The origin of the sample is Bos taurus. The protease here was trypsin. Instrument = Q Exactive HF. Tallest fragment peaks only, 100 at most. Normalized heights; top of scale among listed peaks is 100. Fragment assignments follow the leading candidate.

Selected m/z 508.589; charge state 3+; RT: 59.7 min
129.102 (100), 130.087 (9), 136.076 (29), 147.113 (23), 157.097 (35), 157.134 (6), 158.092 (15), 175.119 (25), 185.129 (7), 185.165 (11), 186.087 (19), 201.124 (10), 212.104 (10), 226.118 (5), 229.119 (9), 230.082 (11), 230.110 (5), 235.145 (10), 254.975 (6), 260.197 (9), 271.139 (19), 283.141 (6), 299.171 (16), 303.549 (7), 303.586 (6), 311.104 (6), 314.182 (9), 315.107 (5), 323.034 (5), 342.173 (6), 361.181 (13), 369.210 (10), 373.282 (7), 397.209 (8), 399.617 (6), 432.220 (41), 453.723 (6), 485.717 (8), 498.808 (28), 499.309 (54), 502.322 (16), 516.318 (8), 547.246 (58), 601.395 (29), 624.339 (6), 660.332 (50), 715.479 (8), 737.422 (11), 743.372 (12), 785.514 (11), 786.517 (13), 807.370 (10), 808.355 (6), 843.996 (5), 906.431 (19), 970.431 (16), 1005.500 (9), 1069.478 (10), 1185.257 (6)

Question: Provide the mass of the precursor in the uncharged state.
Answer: 1522.745 Da, which is the difference m/z − 1.00728 multiplied by 3.

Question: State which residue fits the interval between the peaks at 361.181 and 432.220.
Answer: Delta = 71.039; match: alanine (A) (residue mass 71.037).

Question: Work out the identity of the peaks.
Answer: 175.119 = y(1) +R, 361.181 = y(3) +AD, 432.220 = y(4) +A, 547.246 = y(5) +D, 660.332 = y(6) +I, 807.370 = y(7) +M(ox), 970.431 = y(8) +Y, 485.717 = y(8)(2+), 157.097 = b(2) +GV, 271.139 = b(3) +N, 342.173 = b(4) +A, 158.092 = y(1)-NH3, 743.372 = y(7)-CH4SO, 906.431 = y(8)-CH4SO, 1005.500 = y(9)-CH4SO, 129.102 = a(2), 314.182 = a(4), 157.134 = AI-CO internal, 185.129 = AI internal, 186.087 = NA internal, 201.124 = ID-CO internal, 229.119 = ID internal, 299.171 = NAI internal, 311.104 = YM(ox) internal, 136.076 = Imm-Y

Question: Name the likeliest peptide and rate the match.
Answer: GVNAIVYM(ox)IDAADR [confident, 99%]
Probable co-eluting peptide: QTALVELLK (2+, m/z 507.81): 147.113 = y(1), 260.197 = y(2), 373.282 = y(3), 502.322 = y(4), 601.395 = y(5), 785.514 = y(7)